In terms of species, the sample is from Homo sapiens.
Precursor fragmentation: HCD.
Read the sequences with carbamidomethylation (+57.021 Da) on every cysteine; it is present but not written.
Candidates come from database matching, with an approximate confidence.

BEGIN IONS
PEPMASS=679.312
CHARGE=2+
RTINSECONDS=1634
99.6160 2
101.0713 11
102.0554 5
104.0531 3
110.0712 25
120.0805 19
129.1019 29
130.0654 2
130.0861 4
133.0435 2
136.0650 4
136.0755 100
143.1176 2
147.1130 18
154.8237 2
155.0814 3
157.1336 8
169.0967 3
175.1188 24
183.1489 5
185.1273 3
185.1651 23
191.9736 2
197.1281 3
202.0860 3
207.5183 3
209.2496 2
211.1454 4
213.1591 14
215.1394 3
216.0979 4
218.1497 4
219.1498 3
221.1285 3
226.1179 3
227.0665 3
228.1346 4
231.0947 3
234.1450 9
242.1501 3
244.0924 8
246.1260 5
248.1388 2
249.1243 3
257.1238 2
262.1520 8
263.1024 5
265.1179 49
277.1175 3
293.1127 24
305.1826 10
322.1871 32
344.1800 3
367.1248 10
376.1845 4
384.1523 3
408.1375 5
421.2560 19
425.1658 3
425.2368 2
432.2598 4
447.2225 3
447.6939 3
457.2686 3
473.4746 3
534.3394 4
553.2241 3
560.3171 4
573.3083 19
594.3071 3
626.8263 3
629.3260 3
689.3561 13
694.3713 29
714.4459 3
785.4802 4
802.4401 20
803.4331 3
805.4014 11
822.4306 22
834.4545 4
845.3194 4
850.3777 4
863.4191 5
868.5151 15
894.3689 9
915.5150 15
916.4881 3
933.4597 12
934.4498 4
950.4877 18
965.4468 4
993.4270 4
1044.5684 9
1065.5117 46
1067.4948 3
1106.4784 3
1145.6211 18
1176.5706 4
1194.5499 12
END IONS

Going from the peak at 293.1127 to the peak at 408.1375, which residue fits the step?
The spacing comes out at 115.0248. That corresponds to aspartate (D), residue mass 115.0269.

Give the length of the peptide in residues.
Residues: 10.

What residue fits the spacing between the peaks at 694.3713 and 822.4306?
Delta = 128.0593; match: glutamine (Q) (residue mass 128.0586).

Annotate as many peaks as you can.
101.0713 imm(Q)
102.0554 imm(E)
120.0805 imm(F)
133.0435 imm(C(cam))
136.0755 imm(Y)
175.1188 y1
185.1651 int(LV-CO)
213.1591 int(LV)
216.0979 int(DQ-CO)
244.0924 int(DQ)
257.1238 int(QQ)
265.1179 a2
293.1127 b2
322.1871 y2
408.1375 b3
421.2560 y3
534.3394 y4
694.3713 y5
805.4014 y6-NH3
822.4306 y6
933.4597 y7-NH3
950.4877 y7
1065.5117 y8
1194.5499 y9

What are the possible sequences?
  YEDQQCLVFR [0.99]